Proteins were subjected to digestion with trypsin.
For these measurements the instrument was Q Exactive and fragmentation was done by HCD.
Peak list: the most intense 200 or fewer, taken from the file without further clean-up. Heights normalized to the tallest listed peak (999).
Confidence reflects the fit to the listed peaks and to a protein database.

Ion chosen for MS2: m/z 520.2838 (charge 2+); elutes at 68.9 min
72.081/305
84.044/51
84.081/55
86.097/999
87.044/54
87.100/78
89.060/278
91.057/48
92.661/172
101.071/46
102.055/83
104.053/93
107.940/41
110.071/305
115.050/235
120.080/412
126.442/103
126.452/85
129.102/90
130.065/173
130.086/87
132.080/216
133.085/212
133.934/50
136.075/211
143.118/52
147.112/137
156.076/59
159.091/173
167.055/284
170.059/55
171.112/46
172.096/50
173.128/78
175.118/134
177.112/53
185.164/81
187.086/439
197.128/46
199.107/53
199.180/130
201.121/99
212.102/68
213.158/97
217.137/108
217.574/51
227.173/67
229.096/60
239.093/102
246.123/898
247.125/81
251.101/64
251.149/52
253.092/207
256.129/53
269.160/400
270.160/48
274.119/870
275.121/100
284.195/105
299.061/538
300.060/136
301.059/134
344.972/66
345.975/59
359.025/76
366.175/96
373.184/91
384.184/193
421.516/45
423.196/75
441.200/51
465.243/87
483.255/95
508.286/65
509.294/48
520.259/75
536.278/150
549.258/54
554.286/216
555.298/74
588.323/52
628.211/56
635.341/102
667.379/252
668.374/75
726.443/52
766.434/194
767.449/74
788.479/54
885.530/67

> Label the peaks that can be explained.
269.160 is y(2) +HL | 384.184 is y(3) +D | 483.255 is y(4) +V | 554.286 is y(5) +A | 667.379 is y(6) +L | 766.434 is y(7) +V | 274.119 is b(2) +SW | 373.184 is b(3) +V | 251.149 is y(2)-H2O | 366.175 is y(3)-H2O | 465.243 is y(4)-H2O | 536.278 is y(5)-H2O | 246.123 is a(2) | 143.118 is int. AV-CO | 171.112 is int. AV | 185.164 is int. VL-CO | 213.158 is int. VL | 253.092 is int. DH | 284.195 is int. VLA | 423.196 is int. AVDH | 72.081 is immonium V | 86.097 is immonium L/I | 110.071 is immonium H | 159.091 is immonium W | 87.100 is immonium L/I iso1 | 247.125 is a(2) iso1 | 275.121 is b(2) iso1

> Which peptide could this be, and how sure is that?
SWVLAVDHL
Posterior probability: 99%

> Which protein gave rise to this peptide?
Protein LEG1 homolog (LEG1, Q6P5S2), residues 239 to 247.

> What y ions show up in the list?
y2, y3, y4, y5, y6 and y7.

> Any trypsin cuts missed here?
No, none.

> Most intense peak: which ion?
The peak at m/z 86.097 is the ion immonium L/I, which here means the immonium ion of leucine or isoleucine.